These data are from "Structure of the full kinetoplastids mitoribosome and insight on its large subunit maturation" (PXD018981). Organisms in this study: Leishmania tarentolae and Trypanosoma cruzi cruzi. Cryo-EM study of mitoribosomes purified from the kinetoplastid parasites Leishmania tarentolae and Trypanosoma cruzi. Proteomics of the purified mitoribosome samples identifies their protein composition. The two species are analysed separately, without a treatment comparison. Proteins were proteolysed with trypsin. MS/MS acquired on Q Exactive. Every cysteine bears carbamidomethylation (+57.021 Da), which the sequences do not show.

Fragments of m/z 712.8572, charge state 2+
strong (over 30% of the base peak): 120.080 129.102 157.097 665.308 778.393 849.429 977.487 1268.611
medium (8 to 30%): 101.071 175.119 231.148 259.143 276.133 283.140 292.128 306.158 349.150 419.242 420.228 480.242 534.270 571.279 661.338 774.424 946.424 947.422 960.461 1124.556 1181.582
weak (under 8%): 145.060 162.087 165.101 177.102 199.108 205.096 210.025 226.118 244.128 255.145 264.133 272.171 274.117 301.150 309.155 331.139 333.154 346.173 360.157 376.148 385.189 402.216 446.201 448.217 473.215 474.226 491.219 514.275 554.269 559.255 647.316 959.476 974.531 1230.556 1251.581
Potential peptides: {"GVSGFQALMDLMR": 0.99}
Precursor error: +3.3 ppm
Backbone bonds with an ion: 11 of 12
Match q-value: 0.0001
Order taken from the database: G1-V2
Fragment ions: {"imm Q": 101.071, "imm F": 120.080, "a2": 129.102, "internal SG": 145.060, "b2": 157.097, "y1": 175.119, "internal GF-CO": 177.102, "internal GF": 205.096, "b3-H2O": 226.118, "b3": 244.128, "internal SGF-H2O": 274.117, "internal FQ": 276.133, "b4-H2O": 283.140, "internal SGF": 292.128, "b4": 301.150, "y2": 306.158, "internal GFQ": 333.154, "internal LMD": 360.157, "y3-NH3": 402.216, "y3": 419.242, "b5": 448.217, "y8-H2O 2+": 480.242, "y4": 534.270, "y9-NH3 2+": 554.269, "b7": 647.316, "y5": 665.308, "y6": 778.393, "y7": 849.429, "y8-H2O": 959.476, "y8-NH3": 960.461, "y8": 977.487, "y9": 1124.556, "y10": 1181.582, "y11-NH3": 1251.581, "y11": 1268.611}
Apparently also in the isolation window: RMPWPYDLTSLIFNQPR [z=3] - y2 272.171, y4 514.275, b4 571.279, y5 661.338, y6 774.424, b7 946.424